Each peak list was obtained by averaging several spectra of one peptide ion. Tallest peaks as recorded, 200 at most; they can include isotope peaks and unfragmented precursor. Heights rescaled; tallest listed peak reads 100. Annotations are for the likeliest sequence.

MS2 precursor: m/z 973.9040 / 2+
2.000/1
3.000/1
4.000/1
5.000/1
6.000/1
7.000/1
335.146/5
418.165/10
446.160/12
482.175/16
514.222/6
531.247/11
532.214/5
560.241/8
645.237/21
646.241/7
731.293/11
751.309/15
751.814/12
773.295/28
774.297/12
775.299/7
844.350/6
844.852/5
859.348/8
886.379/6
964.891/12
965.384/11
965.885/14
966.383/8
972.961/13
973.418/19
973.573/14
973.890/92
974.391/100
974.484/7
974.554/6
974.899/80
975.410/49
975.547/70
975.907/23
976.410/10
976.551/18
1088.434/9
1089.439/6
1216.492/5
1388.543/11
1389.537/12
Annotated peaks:
  335.146 y2
  482.175 y3
  645.237 y4
  773.295 y5
  886.379 y6
  1088.434 y8
  1216.492 y9
  1388.543 y11
  751.309 y12^2+
  844.350 y13^2+
  446.160 b4
  731.293 b7
  859.348 b8
  418.165 a4
  964.891 precursor-H2O^2+
  973.890 precursor^2+
  646.241 y4 isotope
  751.814 y12^2+ isotope
  774.297 y5 isotope
  775.299 y5 2nd isotope
  844.852 y13^2+ isotope
  965.384 precursor-H2O^2+ isotope
  965.885 precursor-H2O^2+ 2nd isotope
  966.383 precursor-H2O^2+ 3rd isotope
  974.391 precursor^2+ isotope
  974.899 precursor^2+ 2nd isotope
  975.410 precursor^2+ 3rd isotope
  1089.439 y8 isotope
  1389.537 y11 isotope
Top hit: GSDWLGDQDSIQYM(+15.99)C(+57.02)R [near certain]
Mods: oxidation on M14 and carbamidomethylation on C15
Chemical formula: C80H119N23O30S2
Matched intensity: 74%
Cleavages seen: 10 of 15
Order not fixed by the main ion series: G1-D3, G6-D7, D9-S10, C15-R16

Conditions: The sample is from Zea mays. These are CID spectra.